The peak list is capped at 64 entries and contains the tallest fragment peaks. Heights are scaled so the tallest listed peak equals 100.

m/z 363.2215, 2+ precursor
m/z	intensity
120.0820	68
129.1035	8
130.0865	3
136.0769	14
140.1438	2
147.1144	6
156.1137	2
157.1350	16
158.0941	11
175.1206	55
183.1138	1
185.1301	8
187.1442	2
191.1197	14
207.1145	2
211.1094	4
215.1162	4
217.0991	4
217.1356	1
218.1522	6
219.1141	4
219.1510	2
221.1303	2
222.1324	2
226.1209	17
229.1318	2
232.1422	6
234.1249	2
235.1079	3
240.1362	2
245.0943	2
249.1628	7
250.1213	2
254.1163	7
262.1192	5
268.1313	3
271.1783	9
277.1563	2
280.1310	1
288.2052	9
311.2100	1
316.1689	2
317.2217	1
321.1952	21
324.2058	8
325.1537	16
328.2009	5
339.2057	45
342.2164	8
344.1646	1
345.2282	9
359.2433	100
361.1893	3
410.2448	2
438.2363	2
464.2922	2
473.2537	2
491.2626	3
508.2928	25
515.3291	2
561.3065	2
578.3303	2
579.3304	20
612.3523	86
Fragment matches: {"147.11": "y(1) +K", "218.15": "y(2) +A", "317.22": "y(3) +V", "612.35": "y(6) +GHT", "508.29": "b(5)", "579.33": "b(6) +A", "129.10": "y(1)-H2O", "130.09": "y(1)-NH3"}
Best candidate: IGHTVAK - 0.80

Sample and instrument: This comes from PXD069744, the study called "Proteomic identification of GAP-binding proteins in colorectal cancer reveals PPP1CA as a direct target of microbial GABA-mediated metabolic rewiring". organism=Homo sapiens. Sample conditions: strain: RKO; material: cell lysate; health: colorectal cancer; treatment: vehicle (DMSO). Digestion was done with trypsin. These are HCD spectra acquired on Orbitrap Fusion Lumos.